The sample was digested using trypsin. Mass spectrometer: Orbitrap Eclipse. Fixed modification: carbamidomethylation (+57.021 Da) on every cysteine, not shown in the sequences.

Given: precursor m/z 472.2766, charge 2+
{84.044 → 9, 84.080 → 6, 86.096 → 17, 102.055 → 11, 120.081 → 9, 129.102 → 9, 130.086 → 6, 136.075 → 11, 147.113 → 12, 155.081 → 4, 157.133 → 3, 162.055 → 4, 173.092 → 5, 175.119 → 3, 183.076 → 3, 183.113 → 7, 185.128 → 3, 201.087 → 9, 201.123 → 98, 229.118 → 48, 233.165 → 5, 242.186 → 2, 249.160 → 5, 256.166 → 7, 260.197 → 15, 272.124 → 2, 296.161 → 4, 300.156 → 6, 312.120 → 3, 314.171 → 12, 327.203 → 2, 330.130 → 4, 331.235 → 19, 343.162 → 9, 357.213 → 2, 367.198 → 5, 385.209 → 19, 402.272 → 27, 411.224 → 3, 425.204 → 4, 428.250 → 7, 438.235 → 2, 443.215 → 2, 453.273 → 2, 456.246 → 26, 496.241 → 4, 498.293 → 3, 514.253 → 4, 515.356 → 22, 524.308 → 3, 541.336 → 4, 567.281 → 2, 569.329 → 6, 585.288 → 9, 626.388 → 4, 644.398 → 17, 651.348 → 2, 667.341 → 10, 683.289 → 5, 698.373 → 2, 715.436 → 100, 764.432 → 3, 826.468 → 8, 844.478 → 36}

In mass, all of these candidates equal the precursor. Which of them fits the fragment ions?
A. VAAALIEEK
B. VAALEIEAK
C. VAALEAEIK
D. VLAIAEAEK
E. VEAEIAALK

E, i.e. VEAEIAALK.

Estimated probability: 0.99
Fragment matches: 147.11 y1; 260.20 y2; 331.24 y3; 402.27 y4; 515.36 y5; 644.40 y6; 715.44 y7; 844.48 y8; 229.12 b2; 300.16 b3; 129.10 y1-H2O; 130.09 y1-NH3; 242.19 y2-H2O; 626.39 y6-H2O; 826.47 y8-H2O; 201.12 a2; 157.13 internal-IA-CO; 173.09 internal-EA-CO; 183.08 internal-EA-H2O; 185.13 internal-IA; 201.09 internal-EA; 256.17 internal-IAA; 296.16 internal-AEI-H2O; 312.12 internal-EAE-H2O; 314.17 internal-AEI; 330.13 internal-EAE; 385.21 internal-AEIA; 443.22 internal-EAEI; 84.04 E-H2O immonium; 84.08 K-NH3 immonium; 86.10 L/I immonium; 102.06 E immonium